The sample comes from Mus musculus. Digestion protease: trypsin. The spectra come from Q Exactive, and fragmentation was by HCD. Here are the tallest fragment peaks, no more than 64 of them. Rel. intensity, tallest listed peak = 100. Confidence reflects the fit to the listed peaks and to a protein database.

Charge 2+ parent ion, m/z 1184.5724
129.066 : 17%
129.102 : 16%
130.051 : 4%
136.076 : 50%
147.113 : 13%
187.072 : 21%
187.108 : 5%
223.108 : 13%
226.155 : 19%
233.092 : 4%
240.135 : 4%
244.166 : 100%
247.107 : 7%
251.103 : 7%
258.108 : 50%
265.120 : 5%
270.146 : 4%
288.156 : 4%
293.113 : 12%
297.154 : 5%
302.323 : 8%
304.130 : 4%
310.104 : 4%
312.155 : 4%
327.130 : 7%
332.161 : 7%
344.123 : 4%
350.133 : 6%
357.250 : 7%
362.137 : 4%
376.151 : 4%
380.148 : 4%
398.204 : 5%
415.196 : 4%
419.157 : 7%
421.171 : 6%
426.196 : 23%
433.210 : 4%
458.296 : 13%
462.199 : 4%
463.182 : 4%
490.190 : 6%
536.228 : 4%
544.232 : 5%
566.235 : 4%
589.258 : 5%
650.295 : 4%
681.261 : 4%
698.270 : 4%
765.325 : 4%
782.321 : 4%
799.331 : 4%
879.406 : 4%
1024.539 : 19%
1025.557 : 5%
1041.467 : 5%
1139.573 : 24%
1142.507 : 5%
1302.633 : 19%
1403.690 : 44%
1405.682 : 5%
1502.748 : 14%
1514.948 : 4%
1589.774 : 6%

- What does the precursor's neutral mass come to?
  Subtract 1.00728 from the m/z and multiply the result by 2: 2367.130 Da.

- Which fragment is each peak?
  147.113 is y1, 244.166 is y2, 357.250 is y3, 458.296 is y4, 1024.539 is y9, 1139.573 is y10, 1302.633 is y11, 1403.690 is y12, 1502.748 is y13, 1589.774 is y14, 129.102 is y1-H2O, 226.155 is y2-H2O, 129.066 is int(AG), 187.072 is int(GE), 187.108 is int(SV), 223.108 is int(YS-CO), 233.092 is int(YS-H2O), 247.107 is int(TY-H2O), 251.103 is int(YS), 258.108 is int(AGE), 265.120 is int(TY), 270.146 is int(SVT-H2O), 288.156 is int(SVT), 293.113 is int(EY), 350.133 is int(GEY), 421.171 is int(AGEY), 136.076 is imm Y

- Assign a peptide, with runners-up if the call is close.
  TEKAGEYSVTYDGFNTFTIPK (high)